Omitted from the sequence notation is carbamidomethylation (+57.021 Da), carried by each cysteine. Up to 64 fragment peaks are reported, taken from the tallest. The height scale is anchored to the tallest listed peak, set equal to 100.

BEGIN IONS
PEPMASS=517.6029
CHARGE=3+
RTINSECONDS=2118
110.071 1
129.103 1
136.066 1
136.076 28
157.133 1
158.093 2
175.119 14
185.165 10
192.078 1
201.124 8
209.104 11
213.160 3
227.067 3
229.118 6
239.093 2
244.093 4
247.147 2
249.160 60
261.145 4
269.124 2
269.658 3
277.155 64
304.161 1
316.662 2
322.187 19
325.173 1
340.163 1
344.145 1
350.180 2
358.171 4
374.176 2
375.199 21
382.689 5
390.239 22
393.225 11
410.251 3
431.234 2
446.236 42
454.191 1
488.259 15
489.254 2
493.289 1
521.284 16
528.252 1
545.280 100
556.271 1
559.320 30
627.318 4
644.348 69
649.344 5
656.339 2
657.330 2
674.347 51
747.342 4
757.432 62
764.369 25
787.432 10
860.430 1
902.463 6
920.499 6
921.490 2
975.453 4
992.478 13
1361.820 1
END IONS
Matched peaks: 175.12 = y1, 304.16 = y2, 375.20 = y3, 446.24 = y4, 559.32 = y5, 674.35 = y6, 787.43 = y7, 902.46 = y8, 209.10 = b2, 322.19 = b3, 393.23 = b4, 521.28 = b5, 261.15 = b5++, 649.34 = b6, 325.17 = b6++, 764.37 = b7, 382.69 = b7++, 992.48 = b9, 158.09 = y1-NH3, 358.17 = y3-NH3, 656.34 = y6-H2O, 316.66 = b6-NH3++, 747.34 = b7-NH3, 374.18 = b7-NH3++, 860.43 = b8-NH3, 975.45 = b9-NH3, 493.29 = a5, 344.15 = DLD internal, 110.07 = imm H
Match: AHLAQQDLDLAAER
Reliability: 0.99
Modifications: none; Calculated mass: 1549.7849 Da; Precursor error: +1.3 ppm; Matched intensity: 39%; Cleavages seen: 12 of 13; Protein match: Transmembrane protein 266 (TMEM266, Q2M3C6); Taxon: Homo sapiens

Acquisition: Derived from Homo sapiens. The proteins underwent trypsin digestion. Fragmentation: HCD.